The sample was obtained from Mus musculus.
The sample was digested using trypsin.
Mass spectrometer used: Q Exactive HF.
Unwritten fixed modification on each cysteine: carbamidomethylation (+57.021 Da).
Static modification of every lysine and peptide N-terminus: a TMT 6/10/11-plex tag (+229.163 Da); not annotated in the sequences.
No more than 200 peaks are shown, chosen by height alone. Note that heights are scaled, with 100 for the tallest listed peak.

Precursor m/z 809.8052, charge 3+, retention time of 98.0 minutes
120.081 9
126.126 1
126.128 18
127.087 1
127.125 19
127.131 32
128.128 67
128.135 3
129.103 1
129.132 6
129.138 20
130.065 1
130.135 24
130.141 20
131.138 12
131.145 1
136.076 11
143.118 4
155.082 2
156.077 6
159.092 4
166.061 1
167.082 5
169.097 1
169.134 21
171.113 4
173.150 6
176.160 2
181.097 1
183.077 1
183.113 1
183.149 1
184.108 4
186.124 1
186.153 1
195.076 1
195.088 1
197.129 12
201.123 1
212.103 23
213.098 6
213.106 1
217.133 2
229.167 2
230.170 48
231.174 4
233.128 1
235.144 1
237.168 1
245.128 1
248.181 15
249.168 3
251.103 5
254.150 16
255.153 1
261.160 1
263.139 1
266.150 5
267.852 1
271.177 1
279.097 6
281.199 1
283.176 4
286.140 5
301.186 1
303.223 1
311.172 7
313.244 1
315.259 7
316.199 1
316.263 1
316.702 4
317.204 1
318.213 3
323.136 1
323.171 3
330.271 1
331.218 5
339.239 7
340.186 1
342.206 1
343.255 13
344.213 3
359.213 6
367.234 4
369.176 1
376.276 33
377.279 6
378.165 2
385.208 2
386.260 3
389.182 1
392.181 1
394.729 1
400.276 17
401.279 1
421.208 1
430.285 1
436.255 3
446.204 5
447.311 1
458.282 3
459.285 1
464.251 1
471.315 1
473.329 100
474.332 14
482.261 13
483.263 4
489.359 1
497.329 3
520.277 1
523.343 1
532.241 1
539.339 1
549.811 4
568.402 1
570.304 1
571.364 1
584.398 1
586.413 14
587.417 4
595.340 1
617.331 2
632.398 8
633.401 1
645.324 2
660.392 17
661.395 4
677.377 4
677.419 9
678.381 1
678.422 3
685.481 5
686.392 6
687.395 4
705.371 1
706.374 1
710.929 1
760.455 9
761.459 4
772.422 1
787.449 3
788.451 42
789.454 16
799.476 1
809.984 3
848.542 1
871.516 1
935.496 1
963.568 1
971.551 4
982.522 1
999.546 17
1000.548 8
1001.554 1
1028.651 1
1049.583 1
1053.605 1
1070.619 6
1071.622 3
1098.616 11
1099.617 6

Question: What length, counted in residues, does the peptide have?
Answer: Peptide length = 18 residues.

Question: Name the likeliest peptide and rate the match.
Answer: IGPYQPNVPVGIDYVIPK (0.99)

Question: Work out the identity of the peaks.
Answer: {"126.126": "tag reporter", "126.128": "tag reporter", "127.087": "int. GP-28", "127.125": "tag reporter", "127.131": "tag reporter", "128.128": "tag reporter", "128.135": "tag reporter", "129.132": "tag reporter", "129.138": "tag reporter", "130.135": "tag reporter", "130.141": "tag reporter", "131.138": "tag reporter", "131.145": "tag reporter", "136.076": "Imm-Y", "143.118": "int. GI-28", "155.082": "int. GP", "169.134": "int. VP-28", "171.113": "int. GI", "184.108": "int. PN-28", "197.129": "int. VP", "212.103": "int. PN", "213.106": "int. PN+i", "230.170": "whole tag", "231.174": "whole tag+i", "235.144": "int. YV-28", "237.168": "y2^2", "251.103": "int. DY-28", "254.150": "int. PVG", "255.153": "int. PVG+i", "263.139": "int. YV", "279.097": "int. DY", "286.140": "int. GID", "311.172": "int. PNV", "315.259": "a1", "316.263": "a1+i", "343.255": "b1", "367.234": "int. PVGI", "376.276": "y1", "377.279": "y1+i", "378.165": "int. DYV", "385.208": "int. VGID", "389.182": "int. PYQ", "392.181": "int. IDY", "400.276": "b2", "401.279": "b2+i", "446.204": "int. GPYQ", "473.329": "y2", "474.332": "y2+i", "482.261": "int. PVGID", "483.263": "int. PVGID+i", "497.329": "b3", "568.402": "y3-18", "586.413": "y3", "587.417": "y3+i", "632.398": "a4", "633.401": "a4+i", "645.324": "int. PVGIDY", "660.392": "b4", "661.395": "b4+i", "685.481": "y4", "760.455": "a5", "761.459": "a5+i", "788.451": "b5", "789.454": "b5+i", "848.542": "y5", "963.568": "y6", "971.551": "a7", "982.522": "b7-17", "999.546": "b7", "1000.548": "b7+i", "1001.554": "b7+2i", "1070.619": "a8", "1071.622": "a8+i", "1098.616": "b8", "1099.617": "b8+i"}